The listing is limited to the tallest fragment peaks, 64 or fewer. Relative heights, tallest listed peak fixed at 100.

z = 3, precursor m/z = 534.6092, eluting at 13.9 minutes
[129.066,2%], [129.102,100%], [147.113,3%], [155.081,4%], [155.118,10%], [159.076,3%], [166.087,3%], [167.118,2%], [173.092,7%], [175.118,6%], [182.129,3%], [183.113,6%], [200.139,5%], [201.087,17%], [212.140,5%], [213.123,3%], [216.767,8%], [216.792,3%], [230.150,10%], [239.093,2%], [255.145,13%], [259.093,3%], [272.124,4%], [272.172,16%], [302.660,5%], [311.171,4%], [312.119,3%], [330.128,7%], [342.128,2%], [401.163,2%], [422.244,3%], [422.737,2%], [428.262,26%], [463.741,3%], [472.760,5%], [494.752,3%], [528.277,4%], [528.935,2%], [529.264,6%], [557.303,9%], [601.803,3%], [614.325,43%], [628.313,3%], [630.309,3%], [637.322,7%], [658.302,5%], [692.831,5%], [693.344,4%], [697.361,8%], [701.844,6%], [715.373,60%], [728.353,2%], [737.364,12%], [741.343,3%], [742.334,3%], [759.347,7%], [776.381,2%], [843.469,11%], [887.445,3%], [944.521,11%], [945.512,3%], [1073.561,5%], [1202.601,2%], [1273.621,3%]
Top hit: KAEAEETKTGEGVPR
Certainty: confident
Theoretical neutral mass: 1600.8057 Da; Mass error: +0.1 ppm; Backbone bonds with an ion: 13 of 14; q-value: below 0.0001; Observed mass: 1600.806 Da; Residues the ladder does not order: G12-V13
Ion assignments: 715.373: y7 | 614.325: y6 | 428.262: y4 | 201.087: AE internal | 272.172: y2 | 255.145: y2-NH3 | 737.364: y14^2+ | 944.521: y9 | 843.469: y8 | 230.150: TK internal | 557.303: y5 | 697.361: y7-H2O | 173.092: AE-CO internal | 330.128: EAE internal | 759.347: b7 | 637.322: y12^2+ | 183.113: b2-NH3 | 529.264: b5 | 175.118: y1 | 701.844: y13^2+ | 658.302: b6 | 200.139: b2 | 1073.561: y10 | 212.140: TK-H2O internal | 472.760: y9^2+ | 692.831: y13-H2O^2+ | 311.171: b3-H2O | 528.277: y10-H2O^2+ | 272.124: AEA internal | 741.343: b7-H2O | 887.445: b8 | 601.803: y11^2+ | 259.093: EE internal | 422.244: y8^2+ | 159.076: TG internal | 494.752: b9^2+ | 742.334: b7-NH3 | 312.119: EAE-H2O internal | 182.129: b2-H2O | 628.313: y12-H2O^2+ | 630.309: a6 | 1273.621: y12 | 728.353: y14-H2O^2+ | 1202.601: y11 | 528.935: precursor-NH3^3+

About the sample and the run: Sample origin: Echinococcus multilocularis. Proteolytic enzyme: trypsin. Fragmentation: HCD.